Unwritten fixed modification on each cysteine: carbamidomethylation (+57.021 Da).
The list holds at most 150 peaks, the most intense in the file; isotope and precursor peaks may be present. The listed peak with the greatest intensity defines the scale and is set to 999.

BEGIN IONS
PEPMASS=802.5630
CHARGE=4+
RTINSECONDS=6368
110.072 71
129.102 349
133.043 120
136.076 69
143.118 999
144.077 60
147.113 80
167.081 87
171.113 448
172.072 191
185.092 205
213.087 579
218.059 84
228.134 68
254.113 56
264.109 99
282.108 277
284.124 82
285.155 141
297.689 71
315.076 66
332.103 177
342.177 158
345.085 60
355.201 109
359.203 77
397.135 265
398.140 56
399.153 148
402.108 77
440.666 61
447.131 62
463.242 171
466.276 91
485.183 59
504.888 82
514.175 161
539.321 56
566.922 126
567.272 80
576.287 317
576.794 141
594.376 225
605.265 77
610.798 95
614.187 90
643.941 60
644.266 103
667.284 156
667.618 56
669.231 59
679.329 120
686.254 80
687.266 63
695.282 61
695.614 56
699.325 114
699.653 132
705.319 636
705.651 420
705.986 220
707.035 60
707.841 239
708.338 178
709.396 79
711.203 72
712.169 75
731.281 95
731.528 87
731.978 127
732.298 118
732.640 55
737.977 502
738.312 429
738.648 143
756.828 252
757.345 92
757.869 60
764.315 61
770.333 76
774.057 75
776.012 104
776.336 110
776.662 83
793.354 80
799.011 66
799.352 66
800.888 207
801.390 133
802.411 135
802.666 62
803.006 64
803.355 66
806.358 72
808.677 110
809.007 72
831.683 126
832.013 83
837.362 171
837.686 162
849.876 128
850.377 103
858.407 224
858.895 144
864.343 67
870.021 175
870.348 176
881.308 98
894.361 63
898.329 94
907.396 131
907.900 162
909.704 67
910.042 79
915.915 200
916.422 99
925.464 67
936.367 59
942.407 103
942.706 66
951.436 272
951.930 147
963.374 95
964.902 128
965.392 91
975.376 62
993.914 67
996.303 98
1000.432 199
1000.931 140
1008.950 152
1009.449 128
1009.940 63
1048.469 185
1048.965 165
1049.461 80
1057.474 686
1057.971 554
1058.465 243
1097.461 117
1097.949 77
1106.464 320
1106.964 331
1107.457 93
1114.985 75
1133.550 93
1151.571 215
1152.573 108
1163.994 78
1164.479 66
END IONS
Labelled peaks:
ion	m/z
y1	147.113
y3	466.276
y4	594.376
y4(2+)	297.689
y5	709.396
y5(2+)	355.201
y7	925.464
y7(2+)	463.242
y9	1151.571
y9(2+)	576.287
y12(2+)	756.828
y12(3+)	504.888
y13(2+)	806.358
y14(2+)	849.876
y14(3+)	566.922
y15(2+)	907.396
y15(3+)	605.265
y16(2+)	964.902
y17(2+)	1000.432
y17(3+)	667.284
y19(2+)	1106.464
y19(3+)	737.977
y20(2+)	1163.994
y21(3+)	808.677
y22(3+)	864.343
y25(4+)	731.528
b2	171.113
b3	285.155
b4	342.177
b9	996.303
y1-H2O	129.102
y9-H2O	1133.550
y9-H2O(2+)	567.272
y10-H3PO4(2+)	610.798
y11-H3PO4(2+)	679.329
y12-H3PO4(2+)	707.841
y14-H3PO4(2+)	800.888
y15-H3PO4(2+)	858.407
y16-H3PO4(2+)	915.915
y17-H3PO4(2+)	951.436
y18-H3PO4(2+)	1008.950
y19-H3PO4(2+)	1057.474
y19-H2O(2+)	1097.461
y19-NH3(2+)	1097.949
y20-H3PO4(2+)	1114.985
b5-NH3	485.183
b7-H3PO4	686.254
b9-H3PO4	898.329
a2	143.118
internal-NG-CO	144.077
internal-NG	172.072
internal-PD-CO	185.092
internal-PD	213.087
internal-GC	218.059
internal-LN	228.134
internal-PDA	284.124
internal-NGC	332.103
internal-DPDA	399.153
internal-NGCD	447.131
internal-PDADD	514.175
imm(H)	110.072
imm(C(cam))	133.043
imm(Y)	136.076
y9(2+) 13C	576.794
y17(3+) 13C	667.618
y12-H3PO4(2+) 13C	708.338
y19(3+) 13C	738.312
y19(3+) 13C2	738.648
y14-H3PO4(2+) 13C	801.390
y21(3+) 13C	809.007
y14(2+) 13C	850.377
y15(2+) 13C	907.900
y16-H3PO4(2+) 13C	916.422
y17-H3PO4(2+) 13C	951.930
y17(2+) 13C	1000.931
y18-H3PO4(2+) 13C	1009.449
y19-H3PO4(2+) 13C	1057.971
y19-H3PO4(2+) 13C2	1058.465
y19(2+) 13C	1106.964
y19(2+) 13C2	1107.457
y9 13C	1152.573
Leading candidate: GLNGCDS(+79.97)PDPDADDSVGHS(+79.97)PESEDKYRK
Estimated probability: 99%
Alternative assignments: none in contention
Elemental formula: C123H189N37O58P2S
Calculated mass: 3206.2173 Da
Intensity explained: 66%
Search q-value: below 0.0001
From protein: Myocyte-specific enhancer factor 2C (MEF2C, Q06413)
Taxon: Homo sapiens

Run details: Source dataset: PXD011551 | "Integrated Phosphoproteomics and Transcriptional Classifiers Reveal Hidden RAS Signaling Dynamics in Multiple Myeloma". The sample originates from Homo sapiens. The proteins underwent trypsin digestion. Instrument used: Q Exactive Plus. Fragmentation used: HCD.